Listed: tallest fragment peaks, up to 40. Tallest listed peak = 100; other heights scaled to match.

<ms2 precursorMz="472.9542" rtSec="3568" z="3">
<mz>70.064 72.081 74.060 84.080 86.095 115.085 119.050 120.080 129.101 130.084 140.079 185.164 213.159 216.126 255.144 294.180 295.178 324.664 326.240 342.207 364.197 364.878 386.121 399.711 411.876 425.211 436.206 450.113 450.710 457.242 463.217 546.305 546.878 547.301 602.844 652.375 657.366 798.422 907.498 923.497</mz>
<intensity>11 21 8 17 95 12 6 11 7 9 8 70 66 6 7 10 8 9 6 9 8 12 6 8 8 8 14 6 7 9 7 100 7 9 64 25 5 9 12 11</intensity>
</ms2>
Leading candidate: IVIPANRPVYFK
Confidence: 90%
Next best: none
Precursor mass error: +8.4 ppm
Intensity explained: 74%
Cleavages seen: 7 of 11
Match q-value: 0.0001
Organism: Haloferax mediterranei
Measured neutral mass: 1415.841 Da
Order not shown by the fragments: P4-A5, N6-V9
Assignments: 74.060 -> y_1(2+); 294.180 -> y_2; 457.242 -> y_3; 923.497 -> y_7; 546.305 -> y_9(2+); 602.844 -> y_10(2+); 652.375 -> y_11(2+); 213.159 -> b_2; 326.240 -> b_3; 129.101 -> y_1-H2O; 130.084 -> y_1-NH3; 185.164 -> a_2; 70.064 -> P immonium; 72.081 -> V immonium; 84.080 -> K-NH3 immonium; 86.095 -> L/I immonium; 120.080 -> F immonium

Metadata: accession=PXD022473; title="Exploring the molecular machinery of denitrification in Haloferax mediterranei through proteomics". Sample origin: Haloferax mediterranei ATCC 33500. The protease used was trypsin. Fragment ions were generated by CID.